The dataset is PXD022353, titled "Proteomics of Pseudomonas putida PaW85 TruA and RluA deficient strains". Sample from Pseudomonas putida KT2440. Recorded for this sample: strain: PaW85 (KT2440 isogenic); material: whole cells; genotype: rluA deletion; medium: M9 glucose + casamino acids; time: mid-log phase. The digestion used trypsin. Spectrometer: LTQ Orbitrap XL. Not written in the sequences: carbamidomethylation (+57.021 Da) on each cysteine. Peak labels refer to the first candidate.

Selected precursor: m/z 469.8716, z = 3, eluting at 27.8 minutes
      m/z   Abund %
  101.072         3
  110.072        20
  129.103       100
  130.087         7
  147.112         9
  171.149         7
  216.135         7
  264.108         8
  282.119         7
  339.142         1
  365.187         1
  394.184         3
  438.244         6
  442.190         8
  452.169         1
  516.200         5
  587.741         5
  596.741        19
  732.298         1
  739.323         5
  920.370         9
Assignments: 147.112 [y1 +K]; 365.187 [y3 +SM]; 732.298 [y6 +DHD]; 920.370 [y8 +GM]; 596.741 [y11^2+ +GSQ]; 216.135 [b2 +SK]; 129.103 [y1-H2O]; 130.087 [y1-NH3]; 452.169 [y8-NH3^2+]; 516.200 [y9-NH3^2+]; 587.741 [y11-H2O^2+]; 101.072 [imm Q]; 110.072 [imm H]
First choice: SKGSQGMDHDSMK
Probability: 90%
Alternative assignments: none in contention
Mods: none | Monoisotopic mass: 1406.5918 Da | Mass error: +0.8 ppm | Explained intensity: 80% | Species: Pseudomonas putida | Order taken from the database: S1-K2, G3-Q5, G6-M7, D8-D10, S11-M12